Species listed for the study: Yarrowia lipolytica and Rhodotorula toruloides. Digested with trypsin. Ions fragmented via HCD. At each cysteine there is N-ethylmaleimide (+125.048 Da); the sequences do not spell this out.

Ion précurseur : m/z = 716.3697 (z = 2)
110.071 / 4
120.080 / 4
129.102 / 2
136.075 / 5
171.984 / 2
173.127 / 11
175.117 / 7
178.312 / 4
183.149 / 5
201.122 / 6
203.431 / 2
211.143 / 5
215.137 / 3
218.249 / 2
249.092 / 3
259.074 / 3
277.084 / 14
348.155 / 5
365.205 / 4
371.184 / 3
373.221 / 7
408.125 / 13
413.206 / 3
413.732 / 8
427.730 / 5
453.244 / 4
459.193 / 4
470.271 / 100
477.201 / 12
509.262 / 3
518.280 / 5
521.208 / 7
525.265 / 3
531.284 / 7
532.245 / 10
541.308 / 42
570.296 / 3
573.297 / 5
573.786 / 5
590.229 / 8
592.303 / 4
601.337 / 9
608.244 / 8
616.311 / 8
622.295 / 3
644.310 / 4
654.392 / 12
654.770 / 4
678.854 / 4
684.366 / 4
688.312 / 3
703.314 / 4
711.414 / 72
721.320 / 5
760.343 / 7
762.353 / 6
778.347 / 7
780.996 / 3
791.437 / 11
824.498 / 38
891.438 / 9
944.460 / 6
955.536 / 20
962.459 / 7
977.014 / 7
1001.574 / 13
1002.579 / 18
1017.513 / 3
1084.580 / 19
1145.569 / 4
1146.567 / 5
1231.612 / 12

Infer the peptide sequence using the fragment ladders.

In neutral form, the 2+ precursor at m/z 716.3697 has a mass of 1430.725 Da.

We read the y series from the C-terminus, starting from water plus a proton (19.018):
y1 175.117: +156.099 = R
y3 373.221: +198.104 = a gap, perhaps P + T
y4 470.271: +97.050 = P
y5 541.308: +71.037 = A
y6 654.392: +113.084 = L/I
y7 711.414: +57.022 = G
y8 824.498: +113.084 = L/I
y9 955.536: +131.038 = M
y10 1084.580: +129.044 = E
y11 1231.612: +147.032 = M(+15.99)
MH+ exceeds the last y ion by 200.12, corresponding to a gap, perhaps L/I + S, or T + V

Start at 1.007 (a proton) and follow the b series from the N-terminus:
b2 201.122: +200.115 = a gap, perhaps L/I + S, or T + V
b3 348.155: +147.033 = M(+15.99)
b4 477.201: +129.046 = E
b5 608.244: +131.043 = M
b6 721.320: +113.076 = L/I
b7 778.347: +57.027 = G
b8 891.438: +113.091 = L/I
b9 962.459: +71.021 = A

Sequence with mass gaps: <200.115>M[+15.9949]EMLGLAP<198.104>R. Each L may be isoleucine.

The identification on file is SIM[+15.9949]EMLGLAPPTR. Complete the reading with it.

200.115 Da is SI, whose residues add up to 200.116.
198.104 Da is PT, whose residues add up to 198.100.
Its calculated mass is 1430.726 Da, and the precursor gives 1430.725.

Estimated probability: 99%
Interpreted peaks: {"175.117": "y1", "373.221": "y3", "470.271": "y4", "541.308": "y5", "654.392": "y6", "711.414": "y7", "824.498": "y8", "955.536": "y9", "1084.580": "y10", "1231.612": "y11", "616.311": "y11^2", "201.122": "b2", "348.155": "b3", "477.201": "b4", "608.244": "b5", "721.320": "b6", "778.347": "b7", "891.438": "b8", "962.459": "b9", "453.244": "y4-NH3", "459.193": "b4-H2O", "590.229": "b5-H2O", "703.314": "b6-H2O", "760.343": "b7-H2O", "944.460": "b9-H2O", "173.127": "a2", "684.366": "p-CH4SO^2", "249.092": "int M[+15.9949]E-CO", "259.074": "int M[+15.9949]E-H2O", "277.084": "int M[+15.9949]E", "408.125": "int M[+15.9949]EM", "521.208": "int IM[+15.9949]EM"}